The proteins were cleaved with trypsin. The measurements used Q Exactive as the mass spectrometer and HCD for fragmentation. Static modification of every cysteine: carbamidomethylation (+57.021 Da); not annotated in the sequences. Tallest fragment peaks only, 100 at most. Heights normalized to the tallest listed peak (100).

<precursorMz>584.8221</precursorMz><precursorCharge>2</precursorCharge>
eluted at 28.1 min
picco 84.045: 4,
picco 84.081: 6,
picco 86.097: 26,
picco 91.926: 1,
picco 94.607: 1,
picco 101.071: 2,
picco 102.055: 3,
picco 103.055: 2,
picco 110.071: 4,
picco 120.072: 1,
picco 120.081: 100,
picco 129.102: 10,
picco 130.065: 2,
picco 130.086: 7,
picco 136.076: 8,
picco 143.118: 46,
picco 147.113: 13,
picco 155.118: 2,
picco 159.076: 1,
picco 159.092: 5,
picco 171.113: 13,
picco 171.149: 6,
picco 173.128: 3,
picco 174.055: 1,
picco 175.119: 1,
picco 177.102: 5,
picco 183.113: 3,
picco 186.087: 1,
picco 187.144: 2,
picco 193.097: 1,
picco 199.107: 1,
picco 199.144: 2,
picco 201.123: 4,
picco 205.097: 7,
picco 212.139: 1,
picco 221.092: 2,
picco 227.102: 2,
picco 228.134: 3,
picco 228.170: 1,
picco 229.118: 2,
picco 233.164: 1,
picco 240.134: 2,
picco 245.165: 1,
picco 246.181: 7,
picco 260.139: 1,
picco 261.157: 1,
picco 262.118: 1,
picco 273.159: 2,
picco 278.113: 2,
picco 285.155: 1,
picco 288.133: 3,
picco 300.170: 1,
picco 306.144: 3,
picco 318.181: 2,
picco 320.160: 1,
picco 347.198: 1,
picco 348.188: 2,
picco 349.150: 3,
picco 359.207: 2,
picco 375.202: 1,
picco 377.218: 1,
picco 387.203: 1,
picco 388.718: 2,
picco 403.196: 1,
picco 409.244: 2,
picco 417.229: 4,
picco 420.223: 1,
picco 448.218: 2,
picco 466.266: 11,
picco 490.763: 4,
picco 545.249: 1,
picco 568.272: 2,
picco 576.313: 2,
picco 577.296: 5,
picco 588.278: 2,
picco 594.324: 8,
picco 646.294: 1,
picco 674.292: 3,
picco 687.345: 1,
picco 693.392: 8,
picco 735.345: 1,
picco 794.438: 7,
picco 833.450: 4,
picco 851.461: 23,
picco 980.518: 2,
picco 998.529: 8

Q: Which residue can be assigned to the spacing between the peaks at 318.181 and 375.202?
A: Observed difference: 57.021. Matching residue: glycine (G). Residue mass: 57.021.

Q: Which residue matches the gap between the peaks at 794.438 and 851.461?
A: The gap comes to 57.023. The residue that fits is glycine (G), residue mass 57.021.

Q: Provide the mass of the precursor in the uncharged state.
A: Neutral mass = 2 × (m/z − 1.00728) = 1167.630 Da.

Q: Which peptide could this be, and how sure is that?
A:
1. GLFGTVQGYVK | 0.99

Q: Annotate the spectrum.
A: 84.045 [immonium Q-NH3] | 84.081 [immonium K-NH3] | 86.097 [immonium L/I] | 101.071 [immonium Q] | 120.081 [immonium F] | 129.102 [y1-H2O] | 130.086 [y1-NH3] | 136.076 [immonium Y] | 143.118 [a2] | 147.113 [y1] | 159.076 [GT internal] | 171.113 [b2] | 173.128 [TV-CO internal] | 177.102 [FG-CO internal] | 183.113 [TV-H2O internal] | 186.087 [QG internal] | 193.097 [GY-CO internal] | 201.123 [TV internal] | 205.097 [FG internal] | 221.092 [GY internal] | 228.134 [VQ internal] | 228.170 [y2-H2O] | 246.181 [y2] | 285.155 [VQG internal] | 288.133 [FGT-H2O internal] | 300.170 [b3-H2O] | 306.144 [FGT internal] | 318.181 [b3] | 320.160 [GYV internal] | 347.198 [y6^2+] | 349.150 [QGY internal] | 375.202 [b4] | 388.718 [y7-H2O^2+] | 409.244 [y3] | 417.229 [y8-H2O^2+] | 448.218 [VQGY internal] | 466.266 [y4] | 490.763 [y9-H2O^2+] | 576.313 [prec-NH3^2+] | 577.296 [y5-NH3] | 594.324 [y5] | 693.392 [y6] | 794.438 [y7] | 833.450 [y8-H2O] | 851.461 [y8] | 980.518 [y9-H2O] | 998.529 [y9]

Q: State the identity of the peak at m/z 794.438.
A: m/z 794.438 = y7; the last 7 residues (TVQGYVK), charge 1+.